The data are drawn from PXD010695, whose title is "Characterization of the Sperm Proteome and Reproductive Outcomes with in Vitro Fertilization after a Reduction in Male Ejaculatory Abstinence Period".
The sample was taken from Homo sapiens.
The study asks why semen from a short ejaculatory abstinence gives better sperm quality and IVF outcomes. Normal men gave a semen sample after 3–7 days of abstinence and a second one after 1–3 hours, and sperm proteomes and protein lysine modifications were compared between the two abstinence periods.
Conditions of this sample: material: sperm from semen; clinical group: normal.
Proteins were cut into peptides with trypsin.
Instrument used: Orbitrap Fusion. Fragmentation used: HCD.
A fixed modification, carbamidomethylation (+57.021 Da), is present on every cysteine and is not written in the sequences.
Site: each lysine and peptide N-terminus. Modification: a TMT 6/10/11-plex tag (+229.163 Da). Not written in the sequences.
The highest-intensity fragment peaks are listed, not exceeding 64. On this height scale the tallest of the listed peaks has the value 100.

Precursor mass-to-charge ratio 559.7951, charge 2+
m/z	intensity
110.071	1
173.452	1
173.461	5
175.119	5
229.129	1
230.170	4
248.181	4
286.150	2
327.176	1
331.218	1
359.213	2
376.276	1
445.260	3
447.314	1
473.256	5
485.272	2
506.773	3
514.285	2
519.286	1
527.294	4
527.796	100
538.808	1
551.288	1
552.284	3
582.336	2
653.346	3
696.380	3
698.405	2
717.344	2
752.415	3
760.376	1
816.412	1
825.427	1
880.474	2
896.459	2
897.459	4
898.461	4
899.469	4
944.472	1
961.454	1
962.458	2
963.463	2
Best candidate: ENPM[Oxidation]VQR
Reliability: 90%
Other possibilities: none
Elemental formula: C43[13C]4H80N13[15N]O15S
Mass error: +0.3 ppm
Bond coverage: 5 of 6
Source protein: Sperm-associated antigen 17 (SPAG17, Q6Q759)
Organism: Homo sapiens
Precursor neutral mass: 1117.576 Da
Order taken from the database: P3-M4
Peak assignments: y(1) at 175.119 | y(6) at 760.376 | b(1) at 359.213 | b(2) at 473.256 | b(4) at 717.344 | b(5) at 816.412 | b(6) at 944.472 | y(2)-NH3 at 286.150 | y(5)-CH4SO at 582.336 | y(6)-CH4SO at 696.380 | b(4)-CH4SO at 653.346 | b(5)-CH4SO at 752.415 | b(6)-CH4SO at 880.474 | a(1) at 331.218 | a(2) at 445.260 | precursor-CH4SO²⁺ at 527.796 | cleaved tag at 230.170